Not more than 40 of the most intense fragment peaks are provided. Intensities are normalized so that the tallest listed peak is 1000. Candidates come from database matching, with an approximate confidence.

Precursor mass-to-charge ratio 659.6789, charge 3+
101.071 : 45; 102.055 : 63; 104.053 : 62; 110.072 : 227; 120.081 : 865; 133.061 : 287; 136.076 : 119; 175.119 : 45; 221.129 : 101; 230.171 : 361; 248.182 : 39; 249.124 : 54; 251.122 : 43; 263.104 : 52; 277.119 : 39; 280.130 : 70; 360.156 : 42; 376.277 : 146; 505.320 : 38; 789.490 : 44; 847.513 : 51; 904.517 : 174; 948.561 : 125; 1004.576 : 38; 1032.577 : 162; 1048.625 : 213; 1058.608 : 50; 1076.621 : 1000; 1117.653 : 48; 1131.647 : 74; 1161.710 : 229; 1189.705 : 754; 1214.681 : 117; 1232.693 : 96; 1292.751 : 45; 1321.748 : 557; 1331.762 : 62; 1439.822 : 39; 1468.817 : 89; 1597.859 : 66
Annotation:
133.061 y1 +N
280.130 y2 +F
847.513 b3 +[TMT6plex]-EK[TMT6plex]M
948.561 b4 +T
1076.621 b5 +Q
1189.705 b6 +I
263.104 y2-NH3
1058.608 b5-H2O
1048.625 a5
1161.710 a6
221.129 internal-TF-CO
249.124 internal-TF
277.119 internal-FE
101.071 Q immonium
102.055 E immonium
104.053 M immonium
120.081 F immonium
230.171 cleaved tag
Peptide call: [TMT6plex]-EK[TMT6plex]MTQIMFETFN
Chance of being right: 99%
Chemical formula: C83[13C]8H143N17[15N]2O25S2; Monoisotopic mass: 1976.0153 Da; Precursor mass error: -0.2 ppm; Bonds covered: 6 of 11; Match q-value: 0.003; Specificity: one end was not made by the enzyme; Stretches of unproven order: E1-M3, M7-T10

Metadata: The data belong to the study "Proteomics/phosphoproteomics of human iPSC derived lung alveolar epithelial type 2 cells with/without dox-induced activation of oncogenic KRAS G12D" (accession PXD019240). Species of origin: Homo sapiens. The sample: strain: iPSC line with NKX2-1 GFP and SFTPC tdTomato reporters; material: iPSC-derived alveolar epithelial type 2 cells; genotype: doxycycline-inducible KRAS G12D in AAVS1; extract: whole proteome; tmt mix: doxycycline vs vehicle. The digest was prepared with trypsin. The instrument was Q Exactive HF-X. These are deconvoluted peaks, so an ion of higher charge, the precursor included, can appear at its 1+ m/z.